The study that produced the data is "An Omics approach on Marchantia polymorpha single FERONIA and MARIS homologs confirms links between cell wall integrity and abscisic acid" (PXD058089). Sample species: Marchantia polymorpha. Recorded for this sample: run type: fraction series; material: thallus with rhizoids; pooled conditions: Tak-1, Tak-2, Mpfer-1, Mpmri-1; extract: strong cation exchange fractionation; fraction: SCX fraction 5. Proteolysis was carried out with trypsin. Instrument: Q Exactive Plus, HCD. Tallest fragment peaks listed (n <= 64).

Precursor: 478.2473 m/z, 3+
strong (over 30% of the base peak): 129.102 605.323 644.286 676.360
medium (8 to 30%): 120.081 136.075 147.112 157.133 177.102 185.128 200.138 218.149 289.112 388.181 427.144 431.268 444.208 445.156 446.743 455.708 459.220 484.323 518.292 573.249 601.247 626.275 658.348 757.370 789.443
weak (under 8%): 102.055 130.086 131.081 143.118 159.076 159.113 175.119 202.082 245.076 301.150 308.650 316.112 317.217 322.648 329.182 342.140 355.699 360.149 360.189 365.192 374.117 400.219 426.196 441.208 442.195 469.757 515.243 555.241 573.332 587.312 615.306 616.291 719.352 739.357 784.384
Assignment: AKEDEALASSNVAK, high, 99%
Formula: C59H101N17O24 | Mass error: -0.3 ppm | Cleavages seen: 11 of 13 | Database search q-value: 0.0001 | Protein's organism: Marchantia polymorpha | Residues whose order the peaks leave open: A1-K2, S10-N11
Interpreted peaks: [(676.360, "y7"), (605.323, "y6"), (644.286, "b6"), (129.102, "y1-H2O"), (518.292, "y5"), (757.370, "b7"), (573.249, "b5"), (218.149, "y2"), (626.275, "b6-H2O"), (658.348, "y7-H2O"), (147.112, "y1"), (157.133, "internal AL-CO"), (200.138, "b2"), (388.181, "internal SSNV"), (789.443, "y8"), (444.208, "b4"), (289.112, "internal SSN"), (445.156, "internal EDEA"), (185.128, "internal AL"), (555.241, "b5-H2O"), (317.217, "y3"), (202.082, "internal SN"), (616.291, "a6"), (159.076, "internal AS"), (102.055, "imm E"), (130.086, "y1-NH3"), (131.081, "internal AS-CO"), (301.150, "internal SNV"), (374.117, "internal EDE"), (322.648, "b6 2+"), (360.149, "internal ASSN"), (159.113, "y3 2+"), (316.112, "internal DEA"), (329.182, "b3"), (739.357, "b7-H2O"), (587.312, "y6-H2O"), (426.196, "b4-H2O"), (245.076, "internal ED")]